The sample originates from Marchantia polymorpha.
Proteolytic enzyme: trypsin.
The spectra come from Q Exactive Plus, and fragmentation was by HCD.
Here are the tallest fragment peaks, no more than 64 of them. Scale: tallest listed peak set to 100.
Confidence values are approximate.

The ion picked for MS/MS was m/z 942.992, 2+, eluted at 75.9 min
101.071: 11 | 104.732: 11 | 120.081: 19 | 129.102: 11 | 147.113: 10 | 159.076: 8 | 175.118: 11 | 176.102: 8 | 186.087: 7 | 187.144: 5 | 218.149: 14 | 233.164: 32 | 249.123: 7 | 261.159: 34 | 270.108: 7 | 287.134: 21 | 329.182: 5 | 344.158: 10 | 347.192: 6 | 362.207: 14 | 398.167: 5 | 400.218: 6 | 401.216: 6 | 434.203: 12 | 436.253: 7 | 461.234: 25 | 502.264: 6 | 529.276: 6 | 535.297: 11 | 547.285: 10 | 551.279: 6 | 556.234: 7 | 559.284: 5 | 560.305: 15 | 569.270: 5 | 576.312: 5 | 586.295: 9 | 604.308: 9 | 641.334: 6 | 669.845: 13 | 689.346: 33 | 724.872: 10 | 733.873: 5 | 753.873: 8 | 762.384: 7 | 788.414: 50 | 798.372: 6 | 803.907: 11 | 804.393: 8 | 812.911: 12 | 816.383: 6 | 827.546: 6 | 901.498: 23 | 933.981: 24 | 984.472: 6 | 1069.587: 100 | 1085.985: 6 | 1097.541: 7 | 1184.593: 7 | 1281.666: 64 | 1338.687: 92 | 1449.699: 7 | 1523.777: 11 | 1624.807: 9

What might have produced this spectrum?
IFTGQGPDPAIVEVNEAK
Reliability: 99%

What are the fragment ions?
1069.59: y10+; 1338.69: y13+; 1281.67: y12+; 788.41: y7+; 261.16: b2+; 689.35: y6+; 233.16: a2+; 461.23: y4+; 933.98: prec-H2O++; 901.50: y8+; 287.13: int(TGQ); 120.08: F immonium; 560.31: y5+; 218.15: y2+; 362.21: b3+; 669.85: y13++; 812.91: y16++; 434.20: int(FTGQ); 535.30: y10++; 1523.78: y15+; 129.10: y1-H2O+; 101.07: Q immonium; 803.91: y16-H2O++; 344.16: int(TGQG); 547.29: b5+; 147.11: y1+; 724.87: y14-H2O++; 1624.81: y16+; 586.30: b6-H2O+; 604.31: b6+; 804.39: y16-NH3++; 753.87: y15-NH3++; 159.08: int(TG); 249.12: int(FT); 762.38: y15++; 186.09: int(GQ); 270.11: int(GPD); 401.22: b4-H2O+; 529.28: b5-H2O+; 798.37: b8-H2O+; 984.47: b10+; 816.38: b8+; 347.19: y3+; 641.33: y12++; 733.87: y14++; 329.18: y3-H2O+; 576.31: a6+; 398.17: int(QGPD)

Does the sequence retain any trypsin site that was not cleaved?
Zero.